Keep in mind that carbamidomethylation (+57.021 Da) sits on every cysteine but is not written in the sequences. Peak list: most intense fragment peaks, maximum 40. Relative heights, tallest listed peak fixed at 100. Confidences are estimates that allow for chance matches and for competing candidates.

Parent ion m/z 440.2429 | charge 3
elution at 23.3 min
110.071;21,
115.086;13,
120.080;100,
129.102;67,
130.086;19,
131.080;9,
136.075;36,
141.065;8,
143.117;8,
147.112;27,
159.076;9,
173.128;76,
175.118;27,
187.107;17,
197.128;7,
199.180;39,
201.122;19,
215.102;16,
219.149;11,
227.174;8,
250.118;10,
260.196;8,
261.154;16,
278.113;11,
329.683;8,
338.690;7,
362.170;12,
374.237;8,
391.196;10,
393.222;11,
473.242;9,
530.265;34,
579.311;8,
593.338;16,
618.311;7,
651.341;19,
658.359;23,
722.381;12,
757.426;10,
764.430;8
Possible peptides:
- TVDVFVKGPGSGR [99%]
Molecular formula: C58H95N17O18; Explained intensity: 41%; Neutral mass: 1317.707 Da; Order taken from the database: T1-V2, D3-F5, P9-G12
Peak annotations: 120.080 Imm-F | 173.128 a2 | 175.118 y1 | 201.122 b2 | 329.683 y7²⁺ | 362.170 int(DVF) | 473.242 y5 | 530.265 y6 | 658.359 y7 | 757.426 y8

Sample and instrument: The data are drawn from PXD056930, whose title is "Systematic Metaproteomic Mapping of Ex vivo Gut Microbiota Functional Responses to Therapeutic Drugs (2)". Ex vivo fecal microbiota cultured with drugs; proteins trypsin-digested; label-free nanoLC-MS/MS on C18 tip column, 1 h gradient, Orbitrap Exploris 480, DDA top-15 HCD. Proteins were subjected to digestion with trypsin. Acquisition: HCD on Orbitrap Exploris 480.